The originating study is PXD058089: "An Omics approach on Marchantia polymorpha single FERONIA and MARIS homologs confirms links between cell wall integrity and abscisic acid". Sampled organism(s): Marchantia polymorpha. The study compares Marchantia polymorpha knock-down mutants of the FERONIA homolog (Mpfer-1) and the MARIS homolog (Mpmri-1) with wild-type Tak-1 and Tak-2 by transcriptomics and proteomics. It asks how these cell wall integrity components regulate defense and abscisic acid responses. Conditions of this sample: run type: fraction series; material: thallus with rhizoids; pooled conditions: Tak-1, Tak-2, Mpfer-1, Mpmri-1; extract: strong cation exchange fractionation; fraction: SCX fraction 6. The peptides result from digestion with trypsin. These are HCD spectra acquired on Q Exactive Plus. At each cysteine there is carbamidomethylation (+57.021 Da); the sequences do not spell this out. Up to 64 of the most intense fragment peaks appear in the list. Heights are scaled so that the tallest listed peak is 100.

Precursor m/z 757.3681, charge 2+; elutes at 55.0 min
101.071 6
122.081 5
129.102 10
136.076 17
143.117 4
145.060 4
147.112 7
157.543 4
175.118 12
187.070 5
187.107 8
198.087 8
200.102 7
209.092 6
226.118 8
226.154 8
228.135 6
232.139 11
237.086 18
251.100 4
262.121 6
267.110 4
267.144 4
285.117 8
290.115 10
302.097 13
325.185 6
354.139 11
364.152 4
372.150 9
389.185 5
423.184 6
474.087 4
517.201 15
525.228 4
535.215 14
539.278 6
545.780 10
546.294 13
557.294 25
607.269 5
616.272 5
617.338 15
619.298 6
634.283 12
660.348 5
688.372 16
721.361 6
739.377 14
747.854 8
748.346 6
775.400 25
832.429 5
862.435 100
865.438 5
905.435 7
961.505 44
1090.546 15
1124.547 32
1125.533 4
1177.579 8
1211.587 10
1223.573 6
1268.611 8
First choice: SGTGSYVSSAASNLGR (confidence 99%)
Modified residues: none
Calculated mass: 1512.7168 Da
Mass error: +3.2 ppm
Intensity explained: 49%
Bonds covered: 11 of 15
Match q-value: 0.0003
Order not fixed by the main ion series: S1-G2, S5-Y6, S12-L14
Ions assigned: 136.08 -> Y immonium, 145.06 -> b2, 175.12 -> y1, 187.11 -> int(VS), 228.14 -> int(NL), 232.14 -> y2, 251.10 -> int(SY), 285.12 -> b4-H2O, 372.15 -> b5-H2O, 535.22 -> b6-H2O, 546.29 -> y5, 617.34 -> y6, 634.28 -> b7-H2O, 688.37 -> y7, 748.35 -> parent-H2O(2+), 775.40 -> y8, 862.44 -> y9, 961.51 -> y10, 1211.59 -> y12, 1268.61 -> y13